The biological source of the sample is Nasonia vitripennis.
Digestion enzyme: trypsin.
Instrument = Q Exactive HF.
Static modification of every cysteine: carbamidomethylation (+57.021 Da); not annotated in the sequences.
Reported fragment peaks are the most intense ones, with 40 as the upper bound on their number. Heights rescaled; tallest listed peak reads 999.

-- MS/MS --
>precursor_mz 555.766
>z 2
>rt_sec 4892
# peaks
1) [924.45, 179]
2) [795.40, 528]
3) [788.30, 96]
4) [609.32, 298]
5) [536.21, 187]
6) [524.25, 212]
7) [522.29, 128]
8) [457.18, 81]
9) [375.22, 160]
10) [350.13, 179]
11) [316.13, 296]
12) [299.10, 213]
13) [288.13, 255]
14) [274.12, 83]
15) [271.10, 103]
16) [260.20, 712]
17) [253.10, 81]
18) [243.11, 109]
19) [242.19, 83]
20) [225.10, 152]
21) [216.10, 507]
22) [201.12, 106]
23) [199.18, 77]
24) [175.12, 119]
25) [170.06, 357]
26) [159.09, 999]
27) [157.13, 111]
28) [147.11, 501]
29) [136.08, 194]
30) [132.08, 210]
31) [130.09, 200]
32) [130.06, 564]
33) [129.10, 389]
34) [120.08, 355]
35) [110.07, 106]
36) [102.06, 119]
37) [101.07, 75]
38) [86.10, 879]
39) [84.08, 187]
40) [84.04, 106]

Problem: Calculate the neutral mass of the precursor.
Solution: 1109.517 Da, i.e. (m/z − 1.00728) × 2.

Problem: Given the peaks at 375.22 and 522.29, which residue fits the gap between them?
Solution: Spacing 147.07 -> phenylalanine (F), residue mass 147.07.

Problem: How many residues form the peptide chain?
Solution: The peptide has 8 residues.

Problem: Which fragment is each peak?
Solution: 147.11 -> y(1)+, 260.20 -> y(2)+, 375.22 -> y(3)+, 522.29 -> y(4)+, 609.32 -> y(5)+, 795.40 -> y(6)+, 924.45 -> y(7)+, 316.13 -> b(2)+, 129.10 -> y(1)-H2O+, 130.09 -> y(1)-NH3+, 242.19 -> y(2)-H2O+, 288.13 -> a(2)+, 274.12 -> int(WS), 350.13 -> int(SFD), 536.21 -> int(WSFD), 84.04 -> Imm-E-H2O, 84.08 -> Imm-K-NH3, 86.10 -> Imm-L/I, 102.06 -> Imm-E, 120.08 -> Imm-F, 159.09 -> Imm-W

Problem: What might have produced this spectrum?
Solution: WEWSFDIK
Match confidence: almost certain

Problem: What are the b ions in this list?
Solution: b2.

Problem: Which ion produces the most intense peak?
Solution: The peak at m/z 159.09 is the ion Imm-W, which here means the immonium ion of tryptophan.

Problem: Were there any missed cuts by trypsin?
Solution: None were missed.

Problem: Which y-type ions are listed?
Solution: y1, y2, y3, y4, y5, y6 and y7.